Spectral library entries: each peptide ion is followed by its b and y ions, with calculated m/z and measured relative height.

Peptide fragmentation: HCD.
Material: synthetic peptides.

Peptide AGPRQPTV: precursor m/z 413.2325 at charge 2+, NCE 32
- [118.086, 230] "y1"
- [129.066, 170] "b2"
- [191.614, 50] "b4++"
- [219.134, 80] "y2"
- [226.119, 20] "b3"
- [255.643, 120] "b5++"
- [304.169, 120] "b6++"
- [316.187, 100] "y3"
- [349.203, 70] "y6++"
- [354.693, 90] "b7++"
- [377.714, 20] "y7++"
- [382.220, 440] "b4"
- [510.278, 999] "b5"
- [600.346, 90] "y5"
- [697.399, 230] "y6"
- [708.379, 190] "b7"
- [754.421, 120] "y7"

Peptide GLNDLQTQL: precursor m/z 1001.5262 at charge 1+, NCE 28
- [171.113, 130] "b2"
- [260.160, 200] "y2"
- [285.156, 150] "b3"
- [361.208, 240] "y3"
- [400.183, 909] "b4"
- [489.267, 420] "y4"
- [513.267, 999] "b5"
- [602.351, 90] "y5"
- [641.325, 639] "b6"
- [742.373, 579] "b7"
- [870.432, 280] "b8"

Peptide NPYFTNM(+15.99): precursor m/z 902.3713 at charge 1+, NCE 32
- [166.053, 200] "y1"
- [212.103, 340] "b2"
- [280.096, 420] "y2"
- [375.166, 999] "b3"
- [381.144, 250] "y3"
- [522.235, 220] "b4"
- [528.212, 180] "y4"
- [623.282, 100] "b5"
- [691.276, 20] "y5"
- [737.325, 10] "b6"
- [788.328, 140] "y6"

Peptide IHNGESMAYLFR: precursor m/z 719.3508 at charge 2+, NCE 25
- [175.119, 40] "y1"
- [251.150, 739] "b2"
- [322.187, 30] "y2"
- [365.193, 130] "b3"
- [422.215, 20] "b4"
- [435.271, 30] "y3"
- [551.257, 70] "b5"
- [598.335, 50] "y4"
- [638.289, 20] "b6"
- [662.809, 859] "y11++"
- [669.372, 40] "y5"
- [769.330, 10] "b7"
- [800.412, 30] "y6"
- [840.367, 30] "b8"
- [887.444, 120] "y7"
- [1003.430, 20] "b9"
- [1016.487, 40] "y8"
- [1073.508, 280] "y9"
- [1116.514, 10] "b10"
- [1187.551, 999] "y10"
- [1263.583, 20] "b11"

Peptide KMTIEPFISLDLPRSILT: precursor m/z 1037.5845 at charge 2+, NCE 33
- [233.150, 31] "y2"
- [260.143, 281] "b2"
- [361.190, 328] "b3"
- [474.274, 343] "b4"
- [589.367, 47] "y5"
- [603.317, 999] "b5"
- [686.420, 453] "y6"
- [700.370, 62] "b6"
- [736.430, 62] "y13++"
- [799.504, 937] "y7"
- [847.438, 109] "b7"
- [864.971, 31] "b15++"
- [908.017, 47] "y16++"
- [914.531, 187] "y8"
- [921.513, 94] "b16++"
- [960.522, 219] "b8"
- [978.055, 109] "b17++"
- [1027.615, 156] "y9"
- [1047.554, 31] "b9"
- [1114.647, 624] "y10"
- [1160.638, 16] "b10"
- [1227.731, 187] "y11"
- [1275.665, 109] "b11"
- [1374.799, 78] "y12"
- [1388.749, 31] "b12"
- [1471.852, 812] "y13"
- [1600.895, 62] "y14"

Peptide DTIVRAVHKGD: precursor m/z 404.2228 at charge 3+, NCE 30
- [134.045, 30] "y1"
- [191.066, 30] "y2"
- [217.082, 170] "b2"
- [228.614, 30] "y4++"
- [319.161, 260] "y3"
- [391.717, 110] "y7++"
- [441.251, 869] "y8++"
- [456.220, 130] "y4"
- [497.793, 999] "y9++"
- [510.801, 20] "b9++"
- [548.317, 110] "y10++"
- [626.326, 20] "y6"
- [656.373, 20] "b6"

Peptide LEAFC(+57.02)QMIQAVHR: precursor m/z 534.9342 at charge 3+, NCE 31
- [175.119, 280] "y1"
- [243.134, 699] "b2"
- [312.178, 380] "y2"
- [314.171, 150] "b3"
- [362.217, 20] "y6++"
- [411.246, 200] "y3"
- [461.239, 20] "b4"
- [482.283, 460] "y4"
- [491.766, 20] "y8++"
- [571.781, 639] "y9++"
- [610.342, 999] "y5"
- [645.316, 360] "y10++"
- [680.834, 889] "y11++"
- [723.426, 619] "y6"
- [745.356, 330] "y12++"
- [749.329, 110] "b6"
- [854.466, 490] "y7"
- [880.369, 130] "b7"
- [982.525, 310] "y8"
- [1142.556, 170] "y9"

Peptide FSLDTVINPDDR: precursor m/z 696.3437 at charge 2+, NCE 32
- [175.119, 220] "y1"
- [235.108, 290] "b2"
- [290.146, 410] "y2"
- [348.192, 30] "b3"
- [405.173, 30] "y3"
- [463.219, 120] "b4"
- [502.226, 380] "y4"
- [564.266, 60] "b5"
- [616.269, 559] "y5"
- [663.335, 30] "b6"
- [729.353, 999] "y6"
- [828.421, 390] "y7"
- [929.469, 440] "y8"
- [1044.496, 500] "y9"
- [1157.580, 150] "y10"
- [1244.612, 70] "y11"

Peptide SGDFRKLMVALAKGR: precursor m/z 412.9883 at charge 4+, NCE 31
- [145.061, 220] "b2"
- [175.119, 100] "y1"
- [180.621, 60] "y3++"
- [216.140, 120] "y4++"
- [232.140, 360] "y2"
- [260.088, 100] "b3"
- [272.682, 170] "y5++"
- [308.200, 200] "y6++"
- [357.735, 170] "y7++"
- [360.235, 559] "y3"
- [402.722, 90] "b7++"
- [414.932, 30] "y11+++"
- [423.255, 170] "y8++"
- [431.272, 999] "y4"
- [463.955, 539] "y12+++"
- [468.242, 40] "b8++"
- [479.797, 60] "y9++"
- [502.298, 340] "y13+++"
- [517.776, 40] "b9++"
- [521.305, 659] "y14+++"
- [543.844, 20] "y10++"
- [544.357, 480] "y5"
- [553.295, 100] "b10++"
- [563.257, 20] "b5"
- [609.837, 20] "b11++"
- [615.394, 539] "y6"
- [691.352, 50] "b6"
- [695.429, 10] "y12++"
- [714.462, 140] "y7"
- [804.436, 10] "b7"
- [845.503, 30] "y8"

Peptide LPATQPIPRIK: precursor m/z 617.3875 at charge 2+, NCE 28
- [147.113, 40] "y1"
- [211.144, 120] "b2"
- [282.181, 100] "b3"
- [383.229, 80] "b4"
- [476.801, 40] "y8++"
- [487.793, 40] "b9++"
- [511.287, 270] "b5"
- [513.351, 190] "y4"
- [544.335, 30] "b10++"
- [560.846, 729] "y10++"
- [626.435, 20] "y5"
- [721.424, 50] "b7"
- [723.488, 999] "y6"
- [851.546, 160] "y7"
- [952.594, 180] "y8"
- [1023.631, 200] "y9"
- [1120.684, 30] "y10"